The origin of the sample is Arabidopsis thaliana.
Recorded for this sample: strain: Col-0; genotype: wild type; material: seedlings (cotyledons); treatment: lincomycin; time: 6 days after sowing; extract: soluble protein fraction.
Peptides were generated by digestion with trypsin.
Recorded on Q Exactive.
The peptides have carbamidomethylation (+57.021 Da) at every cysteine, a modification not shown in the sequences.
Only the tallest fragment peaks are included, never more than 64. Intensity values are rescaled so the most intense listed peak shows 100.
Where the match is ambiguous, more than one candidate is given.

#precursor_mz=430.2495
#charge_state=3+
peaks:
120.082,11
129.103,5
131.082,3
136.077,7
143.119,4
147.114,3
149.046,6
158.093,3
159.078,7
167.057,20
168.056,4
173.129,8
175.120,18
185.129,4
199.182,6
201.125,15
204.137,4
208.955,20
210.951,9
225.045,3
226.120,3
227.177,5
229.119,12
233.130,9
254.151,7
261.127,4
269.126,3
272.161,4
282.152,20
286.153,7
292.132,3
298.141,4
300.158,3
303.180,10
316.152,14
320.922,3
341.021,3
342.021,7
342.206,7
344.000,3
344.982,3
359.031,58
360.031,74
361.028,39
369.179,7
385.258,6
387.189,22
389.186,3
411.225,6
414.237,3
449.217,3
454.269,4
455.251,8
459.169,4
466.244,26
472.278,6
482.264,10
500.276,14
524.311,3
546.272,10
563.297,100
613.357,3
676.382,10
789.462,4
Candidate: ASLDILLPYQR [almost certain, 99%]
Formula: C59H97N15O17
Theoretical neutral mass: 1287.7187 Da
Bonds covered: 9 of 10
Measured neutral mass: 1287.727 Da
What each peak is: [(131.082, "a2+"), (136.077, "immonium Y"), (158.093, "y1-NH3+"), (159.078, "b2+"), (173.129, "internal-SL-CO"), (175.120, "y1+"), (199.182, "internal-IL-CO"), (201.125, "internal-SL"), (227.177, "internal-IL"), (229.119, "internal-LD"), (233.130, "internal-PY-CO"), (254.151, "b3-H2O+"), (261.127, "internal-PY"), (272.161, "b3+"), (282.152, "y4++"), (286.153, "y2-NH3+"), (292.132, "internal-YQ"), (298.141, "internal-SLD-H2O"), (303.180, "y2+"), (316.152, "internal-SLD"), (342.206, "internal-LDI"), (369.179, "b4-H2O+"), (387.189, "b4+"), (389.186, "internal-PYQ"), (449.217, "y3-NH3+"), (466.244, "y3+"), (472.278, "a5+"), (482.264, "b5-H2O+"), (500.276, "b5+"), (546.272, "y4-NH3+"), (563.297, "y4+"), (613.357, "b6+"), (676.382, "y5+"), (789.462, "y6+")]